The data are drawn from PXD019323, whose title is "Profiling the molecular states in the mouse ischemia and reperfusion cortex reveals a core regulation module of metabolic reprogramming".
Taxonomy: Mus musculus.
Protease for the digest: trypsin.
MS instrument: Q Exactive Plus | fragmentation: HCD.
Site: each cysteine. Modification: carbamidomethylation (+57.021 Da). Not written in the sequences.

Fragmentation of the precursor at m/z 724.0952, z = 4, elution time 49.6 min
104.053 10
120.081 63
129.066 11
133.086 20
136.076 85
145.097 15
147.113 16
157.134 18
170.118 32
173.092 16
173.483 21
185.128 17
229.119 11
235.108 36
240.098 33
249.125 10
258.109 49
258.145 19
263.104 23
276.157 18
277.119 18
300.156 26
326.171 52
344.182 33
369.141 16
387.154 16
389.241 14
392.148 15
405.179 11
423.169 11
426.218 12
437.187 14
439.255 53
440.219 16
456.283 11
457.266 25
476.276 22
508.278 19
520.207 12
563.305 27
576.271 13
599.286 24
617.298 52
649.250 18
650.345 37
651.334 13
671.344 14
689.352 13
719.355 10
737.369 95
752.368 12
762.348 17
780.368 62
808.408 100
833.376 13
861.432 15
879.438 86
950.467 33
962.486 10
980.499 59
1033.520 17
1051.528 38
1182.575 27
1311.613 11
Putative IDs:
  EK[hydroxyisobutyryl]LCYVALDFEQEMATAASSSSLEK (very likely)
Modified residues: hydroxyisobutyrylation on K2
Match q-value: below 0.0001
Observed mass: 2892.352 Da
Peak assignments: 104.053 is imm M, 120.081 is imm F, 136.076 is imm Y, 145.097 is internal AT-CO, 147.113 is y_1, 157.134 is internal AL-CO, 173.092 is internal AT, 185.128 is internal AL, 229.119 is internal LD, 235.108 is internal DF-CO, 240.098 is internal EQ-H2O, 249.125 is internal FE-CO, 258.109 is internal EQ, 258.145 is y_2-H2O, 263.104 is internal DF, 276.157 is y_2, 277.119 is internal FE, 300.156 is internal ALD, 326.171 is b_2-H2O, 344.182 is b_2, 369.141 is internal EQE-H2O, 387.154 is internal EQE, 389.241 is y_3, 392.148 is internal DFE, 405.179 is internal FEQ, 423.169 is internal CYV, 437.187 is internal LCY, 439.255 is b_3-H2O, 440.219 is b_6²⁺, 457.266 is b_3, 476.276 is y_4, 520.207 is internal DFEQ, 563.305 is y_5, 599.286 is b_4-H2O, 617.298 is b_4, 719.355 is y_7-H2O, 737.369 is y_7, 752.368 is a_5, 762.348 is b_5-H2O, 780.368 is b_5, 808.408 is y_8, 879.438 is b_6, 950.467 is b_7, 962.486 is y_10-H2O, 980.499 is y_10, 1033.520 is y_11-H2O, 1051.528 is y_11, 1182.575 is y_12, 1311.613 is y_13